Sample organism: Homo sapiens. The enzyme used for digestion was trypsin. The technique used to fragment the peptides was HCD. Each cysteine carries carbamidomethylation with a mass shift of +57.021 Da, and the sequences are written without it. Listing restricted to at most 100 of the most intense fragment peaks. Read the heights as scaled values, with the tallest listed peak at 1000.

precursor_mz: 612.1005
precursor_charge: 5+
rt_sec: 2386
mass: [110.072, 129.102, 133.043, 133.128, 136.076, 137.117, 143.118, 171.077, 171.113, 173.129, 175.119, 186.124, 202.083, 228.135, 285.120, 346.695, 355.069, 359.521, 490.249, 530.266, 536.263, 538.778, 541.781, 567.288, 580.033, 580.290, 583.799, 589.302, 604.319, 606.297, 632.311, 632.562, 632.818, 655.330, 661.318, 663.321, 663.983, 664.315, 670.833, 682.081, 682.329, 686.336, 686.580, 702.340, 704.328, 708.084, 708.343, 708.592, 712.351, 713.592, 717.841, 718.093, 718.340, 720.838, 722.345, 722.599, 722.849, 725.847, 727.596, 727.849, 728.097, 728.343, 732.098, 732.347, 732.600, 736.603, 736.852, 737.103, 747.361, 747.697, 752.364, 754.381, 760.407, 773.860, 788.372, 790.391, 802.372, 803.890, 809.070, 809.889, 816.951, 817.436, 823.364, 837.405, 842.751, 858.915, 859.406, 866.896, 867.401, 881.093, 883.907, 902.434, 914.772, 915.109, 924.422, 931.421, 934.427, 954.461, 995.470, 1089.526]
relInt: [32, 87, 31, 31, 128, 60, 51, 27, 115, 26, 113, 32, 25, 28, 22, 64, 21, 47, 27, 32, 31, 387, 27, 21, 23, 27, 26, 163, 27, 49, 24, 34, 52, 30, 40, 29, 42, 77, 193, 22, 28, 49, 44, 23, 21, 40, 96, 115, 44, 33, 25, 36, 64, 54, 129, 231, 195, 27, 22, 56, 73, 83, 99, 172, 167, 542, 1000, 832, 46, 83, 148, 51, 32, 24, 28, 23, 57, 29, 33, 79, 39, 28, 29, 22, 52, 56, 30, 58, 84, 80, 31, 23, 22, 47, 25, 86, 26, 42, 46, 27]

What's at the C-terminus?
Arginine, i.e. R.

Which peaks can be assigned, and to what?
y1 = 175.119; y5 2+ = 346.695; y8 2+ = 490.249; y9 2+ = 538.778; y9 3+ = 359.521; y10 2+ = 589.302; y11 2+ = 670.833; y12 2+ = 752.364; y14 2+ = 866.896; y15 2+ = 931.421; y16 2+ = 995.470; y16 3+ = 663.983; y18 3+ = 747.361; y20 3+ = 809.070; y21 3+ = 842.751; y22 3+ = 881.093; y23 3+ = 914.772; b2 = 171.113; b3 = 228.135; b10 = 954.461; b16 2+ = 858.915; y9-NH3 2+ = 530.266; a2 = 143.118; GGS internal = 202.083; immonium H = 110.072; immonium Y = 136.076; y16 3+ 13C = 664.315; y18 3+ 13C = 747.697; y14 2+ 13C = 867.401; y23 3+ 13C = 915.109

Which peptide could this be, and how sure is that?
IGGSTDTGKHIKENDYYTPTGEFRVDR [0.99]

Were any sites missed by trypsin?
3; cleavage was missed after K9, K12 and R24.

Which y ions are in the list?
y1, y5, y8, y9, y10, y11, y12, y14, y15, y16, y18, y20, y21, y22 and y23.

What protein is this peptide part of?
Dolichyl-diphosphooligosaccharide--protein glycosyltransferase subunit STT3A (STT3A, P46977), residues 602 to 628.